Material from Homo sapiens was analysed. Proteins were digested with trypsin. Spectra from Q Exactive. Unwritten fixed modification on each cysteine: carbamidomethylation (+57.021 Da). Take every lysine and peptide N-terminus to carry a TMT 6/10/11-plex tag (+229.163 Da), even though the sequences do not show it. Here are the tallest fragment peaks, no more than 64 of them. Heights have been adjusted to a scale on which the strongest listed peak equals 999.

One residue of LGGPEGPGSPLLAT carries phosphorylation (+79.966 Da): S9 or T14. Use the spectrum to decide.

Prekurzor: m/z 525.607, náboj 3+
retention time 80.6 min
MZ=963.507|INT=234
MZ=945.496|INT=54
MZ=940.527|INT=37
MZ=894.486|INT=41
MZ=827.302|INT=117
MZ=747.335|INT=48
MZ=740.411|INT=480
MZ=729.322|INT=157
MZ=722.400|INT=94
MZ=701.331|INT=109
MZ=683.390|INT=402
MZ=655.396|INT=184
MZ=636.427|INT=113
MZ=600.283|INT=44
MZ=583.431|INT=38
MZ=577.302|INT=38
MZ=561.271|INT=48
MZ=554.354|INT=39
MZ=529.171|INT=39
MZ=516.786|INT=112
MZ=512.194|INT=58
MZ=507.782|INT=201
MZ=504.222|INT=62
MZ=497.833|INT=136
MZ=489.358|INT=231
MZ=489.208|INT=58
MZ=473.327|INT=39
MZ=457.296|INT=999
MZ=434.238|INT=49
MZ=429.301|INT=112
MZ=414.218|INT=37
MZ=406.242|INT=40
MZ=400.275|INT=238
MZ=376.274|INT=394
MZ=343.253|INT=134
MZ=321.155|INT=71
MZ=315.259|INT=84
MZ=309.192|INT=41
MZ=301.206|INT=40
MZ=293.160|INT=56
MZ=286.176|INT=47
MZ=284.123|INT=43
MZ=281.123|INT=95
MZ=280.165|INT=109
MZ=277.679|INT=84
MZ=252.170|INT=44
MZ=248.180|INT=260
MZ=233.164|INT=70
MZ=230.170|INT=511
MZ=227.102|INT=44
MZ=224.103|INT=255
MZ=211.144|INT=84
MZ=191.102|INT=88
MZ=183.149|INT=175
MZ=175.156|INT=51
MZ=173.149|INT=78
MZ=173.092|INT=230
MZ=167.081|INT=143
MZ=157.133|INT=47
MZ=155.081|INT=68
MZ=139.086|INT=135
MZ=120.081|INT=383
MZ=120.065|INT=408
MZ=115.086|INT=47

Assigned site S9: LGGPEGPGS[Phospho]PLLAT. S9 fits y1 at 120.065 and y2 at 191.102; the alternative, T14, fails to.

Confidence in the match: 0.99
Ions assigned:
y1 120.065
internal GP 155.081
y2-H2O 173.092
internal PL-CO 183.149
y2 191.102
internal PL 211.144
internal PE 227.102
cleaved tag 230.170
internal GPE 284.123
y3-H2O 286.176
a1 315.259
b1 343.253
b2 400.275
a3 429.301
b3 457.296
b4 554.354
a5 655.396
b5 683.390
b6-H2O 722.400
b6 740.411
b8 894.486
b9-H3PO4 963.507